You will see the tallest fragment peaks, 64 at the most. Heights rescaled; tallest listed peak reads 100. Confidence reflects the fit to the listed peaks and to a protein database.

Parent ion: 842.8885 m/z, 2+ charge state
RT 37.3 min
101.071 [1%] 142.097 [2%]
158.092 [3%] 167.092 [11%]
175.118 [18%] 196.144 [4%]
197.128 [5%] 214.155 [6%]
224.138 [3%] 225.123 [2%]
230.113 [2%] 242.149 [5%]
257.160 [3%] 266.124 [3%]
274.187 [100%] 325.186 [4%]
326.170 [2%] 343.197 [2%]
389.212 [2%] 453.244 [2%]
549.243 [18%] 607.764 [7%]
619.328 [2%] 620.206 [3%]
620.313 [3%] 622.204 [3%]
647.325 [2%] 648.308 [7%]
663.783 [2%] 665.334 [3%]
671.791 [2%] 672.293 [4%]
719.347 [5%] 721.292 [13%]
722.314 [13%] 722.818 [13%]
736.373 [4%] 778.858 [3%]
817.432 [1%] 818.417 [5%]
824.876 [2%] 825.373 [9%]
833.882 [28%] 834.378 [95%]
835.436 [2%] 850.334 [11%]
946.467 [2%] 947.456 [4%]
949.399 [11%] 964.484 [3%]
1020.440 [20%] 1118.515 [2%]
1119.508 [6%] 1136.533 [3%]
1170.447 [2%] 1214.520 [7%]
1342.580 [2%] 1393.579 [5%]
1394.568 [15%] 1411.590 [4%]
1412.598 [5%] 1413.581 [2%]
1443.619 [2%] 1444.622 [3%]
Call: QLTQH[+57.0215]AVEGDC[+57.0215]DVR
Assignment confidence: 90%
Precursor error: -0.6 ppm
Protein: Alpha-2-HS-glycoprotein (AHSG, A0A5F5Q0V8)
Residues: 103-116
Protein's organism: Equus caballus
Observed mass: 1683.762 Da
Marked peaks:
a1 101.071
y1-17 158.092
y1 175.118
a2 214.155
b2-18 224.138
b2-17 225.123
internal TQ 230.113
b2 242.149
y2-17 257.160
internal H[+57.0215]A 266.124
y2 274.187
b3-18 325.186
b3-17 326.170
b3 343.197
y3 389.212
b4-18 453.244
y4 549.243
y10(2+) 607.764
b5-18 647.325
b5-17 648.308
b5 665.334
y11(2+) 671.791
b6-17 719.347
y6 721.292
y12(2+) 722.314
y12(2+) 13C 722.818
b6 736.373
y13(2+) 778.858
b7-18 817.432
b7-17 818.417
precursor-18(2+) 833.882
precursor-17(2+) 834.378
b7 835.436
y7 850.334
b8-18 946.467
b8-17 947.456
y8 949.399
b8 964.484
y9 1020.440
b10-18 1118.515
b10-17 1119.508
b10 1136.533
y10 1214.520
y11 1342.580
b12-18 1393.579
b12-17 1394.568
b12 1411.590
b12 13C 1412.598
y12 1443.619
y12 13C 1444.622

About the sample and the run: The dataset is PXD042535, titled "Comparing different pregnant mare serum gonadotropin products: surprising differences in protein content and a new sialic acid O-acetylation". Species of origin: Equus caballus. The sample: material: pregnant mare serum gonadotropin product; product: company D. Protein digestion was performed with trypsin. Measurements were performed with Q Exactive as the instrument.